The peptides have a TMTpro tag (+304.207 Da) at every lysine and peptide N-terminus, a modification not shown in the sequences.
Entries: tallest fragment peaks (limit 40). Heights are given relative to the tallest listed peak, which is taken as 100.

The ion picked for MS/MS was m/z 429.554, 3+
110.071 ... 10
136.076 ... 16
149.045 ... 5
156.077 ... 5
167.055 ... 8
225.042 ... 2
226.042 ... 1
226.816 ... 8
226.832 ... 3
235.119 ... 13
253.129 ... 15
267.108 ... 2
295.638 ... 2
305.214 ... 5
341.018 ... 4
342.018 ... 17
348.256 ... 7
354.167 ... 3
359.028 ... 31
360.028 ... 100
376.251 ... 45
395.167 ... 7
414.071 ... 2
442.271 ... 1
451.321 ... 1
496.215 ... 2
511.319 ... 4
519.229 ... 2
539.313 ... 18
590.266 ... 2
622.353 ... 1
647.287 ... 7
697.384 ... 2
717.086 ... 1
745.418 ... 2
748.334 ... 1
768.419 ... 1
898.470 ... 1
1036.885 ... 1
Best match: AYTGAEHPH
Confidence: 0.99
PTMs: only the fixed ones | Backbone bonds with an ion: 7 of 8 | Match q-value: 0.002 | Species: Bdellovibrio bacteriovorus | Peptide ends: one end was not made by the enzyme | Stretches of unproven order: E6-H7
Assignments:
110.071	H immonium
136.076	Y immonium
156.077	y1
235.119	y2-H2O
253.129	y2
295.638	y5^2
305.214	cleaved tag
348.256	a1
376.251	b1
395.167	int GAEH
511.319	a2
519.229	y4
539.313	b2
590.266	y5
622.353	b3-H2O
647.287	y6
697.384	b4
748.334	y7
768.419	b5

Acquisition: Cleavage enzyme: trypsin. Instrument of acquisition: Orbitrap Fusion Lumos.